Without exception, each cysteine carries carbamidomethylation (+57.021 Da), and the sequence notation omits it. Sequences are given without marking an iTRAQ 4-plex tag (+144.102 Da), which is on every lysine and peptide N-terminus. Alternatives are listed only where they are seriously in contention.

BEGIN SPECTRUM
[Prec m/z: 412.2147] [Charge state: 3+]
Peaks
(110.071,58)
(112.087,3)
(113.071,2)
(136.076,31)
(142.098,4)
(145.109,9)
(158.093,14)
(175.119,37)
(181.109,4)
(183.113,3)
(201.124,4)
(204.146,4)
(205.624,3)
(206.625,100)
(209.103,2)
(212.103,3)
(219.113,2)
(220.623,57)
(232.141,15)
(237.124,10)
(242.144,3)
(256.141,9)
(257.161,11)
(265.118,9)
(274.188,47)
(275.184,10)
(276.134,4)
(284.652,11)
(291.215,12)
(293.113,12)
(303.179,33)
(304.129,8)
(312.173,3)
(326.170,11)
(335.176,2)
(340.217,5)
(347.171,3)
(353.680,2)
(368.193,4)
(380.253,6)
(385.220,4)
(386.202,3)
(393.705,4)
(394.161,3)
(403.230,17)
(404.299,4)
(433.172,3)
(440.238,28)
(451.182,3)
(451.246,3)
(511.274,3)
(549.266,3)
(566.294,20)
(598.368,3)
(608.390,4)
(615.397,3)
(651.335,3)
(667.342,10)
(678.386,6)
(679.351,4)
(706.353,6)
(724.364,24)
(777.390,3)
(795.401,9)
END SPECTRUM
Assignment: SAHAGTYEVR (near certain)
PTMs: only the fixed ones
Formula: C50[13C]3H83N16[15N]O17
Monoisotopic mass: 1233.6224 Da
Precursor mass error: -0.1 ppm
Share of listed intensity explained: 73%
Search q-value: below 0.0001
From protein: Translocon-associated protein subunit delta (Ssr4, Q62186)
Protein's organism: Mus musculus
Observed mass: 1233.622 Da
Order not fixed by the main ion series: none
Explained peaks: Imm-H = 110.071, Imm-R-NH3 = 112.087, Imm-Y = 136.076, cleaved tag = 145.109, y1-NH3 = 158.093, y1 = 175.119, int(AH-CO) = 181.109, a1 = 204.146, int(AH) = 209.103, b3++ = 220.623, b1 = 232.141, int(TY-CO) = 237.124, b4++ = 256.141, y2-NH3 = 257.161, int(TY) = 265.118, y2 = 274.188, a2 = 275.184, b5++ = 284.652, int(YE) = 293.113, b2 = 303.179, b6-H2O++ = 326.170, b6++ = 335.176, y6-H2O++ = 353.680, y3-H2O = 385.220, y3-NH3 = 386.202, int(TYE) = 394.161, y3 = 403.230, b3 = 440.238, int(GTYE) = 451.182, b4 = 511.274, y4-NH3 = 549.266, y4 = 566.294, b6-H2O = 651.335, y5 = 667.342, y6-H2O = 706.353, y6 = 724.364, y7-H2O = 777.390, y7 = 795.401

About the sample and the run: Sample: Mus musculus. Sample conditions: material: sperm; itraq mix: Cmtm4 knockout and wild type. Digested with trypsin. The data come from Q Exactive.